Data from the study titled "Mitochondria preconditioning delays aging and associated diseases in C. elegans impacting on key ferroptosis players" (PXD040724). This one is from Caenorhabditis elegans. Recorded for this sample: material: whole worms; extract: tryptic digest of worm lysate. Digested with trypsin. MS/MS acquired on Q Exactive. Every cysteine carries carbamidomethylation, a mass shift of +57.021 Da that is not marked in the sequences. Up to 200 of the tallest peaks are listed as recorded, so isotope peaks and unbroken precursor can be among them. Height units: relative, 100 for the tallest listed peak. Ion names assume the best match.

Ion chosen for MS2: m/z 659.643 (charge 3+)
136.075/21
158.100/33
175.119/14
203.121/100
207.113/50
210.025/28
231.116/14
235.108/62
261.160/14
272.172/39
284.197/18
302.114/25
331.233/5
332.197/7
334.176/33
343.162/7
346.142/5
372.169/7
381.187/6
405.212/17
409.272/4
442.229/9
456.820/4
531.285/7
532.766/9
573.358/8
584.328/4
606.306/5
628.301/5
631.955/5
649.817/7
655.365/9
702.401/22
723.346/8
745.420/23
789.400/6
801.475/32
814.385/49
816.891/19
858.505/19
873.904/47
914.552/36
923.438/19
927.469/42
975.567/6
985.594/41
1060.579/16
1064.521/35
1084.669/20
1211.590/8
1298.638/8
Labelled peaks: 175.12 -> y1, 814.39 -> y6, 927.47 -> y7, 1064.52 -> y8, 532.77 -> y8^2, 1211.59 -> y9, 606.31 -> y9^2, 1298.64 -> y10, 649.82 -> y10^2, 723.35 -> y11^2, 873.90 -> y13^2, 923.44 -> y14^2, 231.12 -> b2, 346.14 -> b3, 203.12 -> a2, 372.17 -> SFH internal, 136.08 -> Y immonium
Proposed peptide: MVDWFSFHLSNFQYR (confidence 0.99)
Theoretical neutral mass: 1975.9039 Da; Explained intensity: 38%; From protein: Nuclear cap-binding protein subunit 1 (ncbp-1, O01763); Position in protein: 417-431; Organism: Caenorhabditis elegans; Order not shown by the fragments: S10-Y14
Another precursor seems to contribute: AYVALVEELIAK, 2+, precursor 659.89. Ions: 235.11 -> b2, 331.23 -> y3, 334.18 -> b3, 405.21 -> b4, 573.36 -> y5, 702.40 -> y6, 801.48 -> y7, 914.55 -> y8, 985.59 -> y9